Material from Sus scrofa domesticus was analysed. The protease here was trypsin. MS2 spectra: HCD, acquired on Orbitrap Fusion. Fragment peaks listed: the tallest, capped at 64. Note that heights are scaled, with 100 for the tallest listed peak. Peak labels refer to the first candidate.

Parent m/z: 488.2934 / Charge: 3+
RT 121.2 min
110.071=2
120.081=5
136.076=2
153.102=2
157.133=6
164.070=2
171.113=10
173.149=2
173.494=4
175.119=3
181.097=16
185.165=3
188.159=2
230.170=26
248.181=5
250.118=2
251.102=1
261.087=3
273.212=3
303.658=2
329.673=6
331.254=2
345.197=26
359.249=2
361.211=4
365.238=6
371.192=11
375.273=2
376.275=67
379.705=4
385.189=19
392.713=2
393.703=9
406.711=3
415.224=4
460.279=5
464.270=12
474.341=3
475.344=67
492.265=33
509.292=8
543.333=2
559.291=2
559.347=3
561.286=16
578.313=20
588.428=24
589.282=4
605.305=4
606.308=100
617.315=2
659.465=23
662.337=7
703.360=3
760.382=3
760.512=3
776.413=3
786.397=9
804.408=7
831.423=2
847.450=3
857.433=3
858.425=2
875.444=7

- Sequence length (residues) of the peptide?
  The peptide is 9 residues long.

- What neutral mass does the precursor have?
  By the relation M = (m/z − 1.00728) × 3, M is 1461.858 Da.

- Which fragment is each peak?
  376.28 [y1 +K(tmt)], 475.34 [y2 +V], 588.43 [y3 +I], 659.47 [y4 +A], 760.51 [y5 +T], 345.20 [b1 +(tmt)-D], 492.27 [b2 +F], 606.31 [b3 +N], 703.36 [b4 +P], 804.41 [b5 +T], 875.44 [b6 +A], 359.25 [y1-NH3], 589.28 [b3-NH3], 786.40 [b5-H2O], 857.43 [b6-H2O], 858.43 [b6-NH3], 464.27 [a2], 578.31 [a3], 776.41 [a5], 847.45 [a6], 120.08 [imm(F)], 230.17 [cleaved tag]

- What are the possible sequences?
  (tmt)-DFNPTAIVK(tmt) (prob. 99%)